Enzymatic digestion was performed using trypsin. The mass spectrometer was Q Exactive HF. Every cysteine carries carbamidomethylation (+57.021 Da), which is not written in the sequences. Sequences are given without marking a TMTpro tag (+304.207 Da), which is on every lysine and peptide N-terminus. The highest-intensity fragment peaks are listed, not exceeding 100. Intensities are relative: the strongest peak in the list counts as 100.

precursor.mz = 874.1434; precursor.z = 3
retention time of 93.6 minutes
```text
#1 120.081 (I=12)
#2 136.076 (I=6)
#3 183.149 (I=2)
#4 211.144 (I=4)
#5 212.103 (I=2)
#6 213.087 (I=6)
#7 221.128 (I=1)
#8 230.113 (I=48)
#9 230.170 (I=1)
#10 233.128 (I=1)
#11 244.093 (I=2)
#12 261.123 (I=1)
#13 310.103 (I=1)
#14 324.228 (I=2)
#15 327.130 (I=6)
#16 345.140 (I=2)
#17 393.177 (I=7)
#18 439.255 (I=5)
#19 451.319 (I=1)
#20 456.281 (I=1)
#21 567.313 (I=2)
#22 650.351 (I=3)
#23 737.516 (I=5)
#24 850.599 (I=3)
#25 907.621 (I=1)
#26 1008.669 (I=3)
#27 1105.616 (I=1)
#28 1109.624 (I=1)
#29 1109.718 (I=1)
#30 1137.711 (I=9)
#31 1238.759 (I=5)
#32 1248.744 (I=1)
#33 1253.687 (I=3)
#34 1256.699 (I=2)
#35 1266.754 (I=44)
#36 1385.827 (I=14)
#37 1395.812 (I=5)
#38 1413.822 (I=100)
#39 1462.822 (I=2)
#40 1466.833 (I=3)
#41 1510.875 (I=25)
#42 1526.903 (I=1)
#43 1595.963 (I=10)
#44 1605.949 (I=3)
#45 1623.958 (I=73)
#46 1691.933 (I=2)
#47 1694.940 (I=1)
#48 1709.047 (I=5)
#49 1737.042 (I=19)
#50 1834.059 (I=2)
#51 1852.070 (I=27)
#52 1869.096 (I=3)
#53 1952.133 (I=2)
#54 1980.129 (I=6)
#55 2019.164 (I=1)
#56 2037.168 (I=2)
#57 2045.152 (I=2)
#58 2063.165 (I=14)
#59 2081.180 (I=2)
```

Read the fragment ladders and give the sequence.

Given a precursor m/z of 874.1434 and a charge of 3+, the neutral mass equals 2619.408 Da.

Start at 1.007 (a proton) and follow the b series from the N-terminus:
b1 737.516: +736.509 = K(+304.21) with the terminal +304.21
b2 850.599: +113.083 = L/I
b3 907.621: +57.022 = G
b4 1008.669: +101.048 = T
b5 1137.711: +129.042 = E
b6 1266.754: +129.043 = E
b7 1413.822: +147.068 = F
b8 1510.875: +97.053 = P
b9 1623.958: +113.083 = L/I
b10 1737.042: +113.084 = L/I
b11 1852.070: +115.028 = D
b12 1980.129: +128.059 = Q
b13 2081.180: +101.051 = T
Last b ion to whole peptide (MH+, less water): 521.23 = an unread stretch

So far the sequence reads KLGTEEFPLLDQT<gap 521.23>, with masses in place of the unread parts. Mass does not tell L from I, so L stands for either.

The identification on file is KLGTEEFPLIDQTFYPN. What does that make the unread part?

FYPN accounts for the 521.23 gap (calc. 521.227).
The peptide's calculated mass is 2619.408 Da.

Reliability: firm
Ion assignments: 230.11 y2, 393.18 y3, 737.52 b1, 850.60 b2, 907.62 b3, 1008.67 b4, 1137.71 b5, 1266.75 b6, 1413.82 b7, 1510.88 b8, 1623.96 b9, 1737.04 b10, 1852.07 b11, 1980.13 b12, 2081.18 b13, 212.10 y2-H2O, 213.09 y2-NH3, 1248.74 b6-H2O, 1395.81 b7-H2O, 1605.95 b9-H2O, 1834.06 b11-H2O, 2063.17 b13-H2O, 1105.62 b14-H2O(2+), 1109.72 a5, 1238.76 a6, 1385.83 a7, 1595.96 a9, 1709.05 a10, 1952.13 a12, 183.15 int(PL-CO), 211.14 int(PL), 233.13 int(YP-CO), 244.09 int(DQ), 261.12 int(YP), 324.23 int(PLI), 327.13 int(DQT-H2O), 345.14 int(DQT), 439.26 int(PLID), 567.31 int(PLIDQ), 120.08 F immonium, 136.08 Y immonium